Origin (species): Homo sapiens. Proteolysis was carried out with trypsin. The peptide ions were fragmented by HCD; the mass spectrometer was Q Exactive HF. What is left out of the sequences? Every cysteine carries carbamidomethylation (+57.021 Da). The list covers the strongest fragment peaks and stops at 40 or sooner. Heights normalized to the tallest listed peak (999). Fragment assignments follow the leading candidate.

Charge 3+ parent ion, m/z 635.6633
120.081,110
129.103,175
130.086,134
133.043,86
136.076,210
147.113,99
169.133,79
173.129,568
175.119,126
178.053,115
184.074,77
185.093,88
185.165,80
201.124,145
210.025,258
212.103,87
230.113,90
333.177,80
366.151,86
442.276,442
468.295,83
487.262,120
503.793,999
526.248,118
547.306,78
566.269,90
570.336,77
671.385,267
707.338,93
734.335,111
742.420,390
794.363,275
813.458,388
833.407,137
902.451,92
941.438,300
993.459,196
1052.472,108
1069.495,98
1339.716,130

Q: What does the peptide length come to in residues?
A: A total of 19 residues.

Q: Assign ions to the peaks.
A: {"y(1)": 175.119, "y(4)": 442.276, "y(5)": 570.336, "y(6)": 671.385, "y(7)": 742.420, "y(8)": 813.458, "y(13)": 1339.716, "b(2)": 201.124, "b(6)": 566.269, "b(10)": 993.459, "a(2)": 173.129, "internal-GNGH": 366.151, "immonium C(cam)": 133.043}

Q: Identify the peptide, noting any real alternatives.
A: SIGNGHPVACVAATQPVAR, probability 0.99

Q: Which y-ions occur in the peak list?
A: y1, y4, y5, y6, y7, y8 and y13.

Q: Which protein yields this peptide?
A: 5-phosphohydroxy-L-lysine phospho-lyase (PHYKPL, Q8IUZ5), residues 279 to 297.

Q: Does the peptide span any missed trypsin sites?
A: None were missed.

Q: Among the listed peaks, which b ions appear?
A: b2, b6 and b10.